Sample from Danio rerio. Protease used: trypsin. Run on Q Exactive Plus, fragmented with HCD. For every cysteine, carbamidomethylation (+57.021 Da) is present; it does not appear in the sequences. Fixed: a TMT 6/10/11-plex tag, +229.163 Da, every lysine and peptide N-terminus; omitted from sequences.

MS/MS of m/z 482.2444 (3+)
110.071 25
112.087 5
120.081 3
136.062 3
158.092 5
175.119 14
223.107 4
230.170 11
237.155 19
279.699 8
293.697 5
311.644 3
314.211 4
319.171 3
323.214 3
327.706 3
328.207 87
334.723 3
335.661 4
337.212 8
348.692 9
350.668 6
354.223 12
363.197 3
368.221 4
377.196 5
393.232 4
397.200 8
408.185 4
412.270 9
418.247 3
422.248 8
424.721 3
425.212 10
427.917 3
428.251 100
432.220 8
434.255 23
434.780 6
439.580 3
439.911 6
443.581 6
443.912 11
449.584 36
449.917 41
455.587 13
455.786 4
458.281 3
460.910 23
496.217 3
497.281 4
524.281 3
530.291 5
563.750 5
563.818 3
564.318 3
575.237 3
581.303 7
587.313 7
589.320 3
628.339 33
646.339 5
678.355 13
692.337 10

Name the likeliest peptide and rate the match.
SRLS[Phospho]PVSM[Oxidation]SR - confident

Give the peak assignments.
y1: 175.12
y4: 496.22
y6: 692.34
b2++: 237.16
b3++: 293.70
b4++: 377.20
y1-NH3: 158.09
y4-CH4SO: 432.22
y6-CH4SO: 628.34
b4-H3PO4++: 328.21
prec-H3PO4+++: 449.58
prec-CH4SO+++: 460.91
imm(R-NH3): 112.09
tag ion: 230.17
prec-H3PO4+++ iso1: 449.92

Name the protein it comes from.
RNA-binding motif protein 4.3 (rbm4.3, Q6NXC1), residues 305 to 314.

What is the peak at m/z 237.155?
It is b2++ at m/z 237.155: the first 2 residues (SR), charge 2+.

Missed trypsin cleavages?
1 altogether: after R2.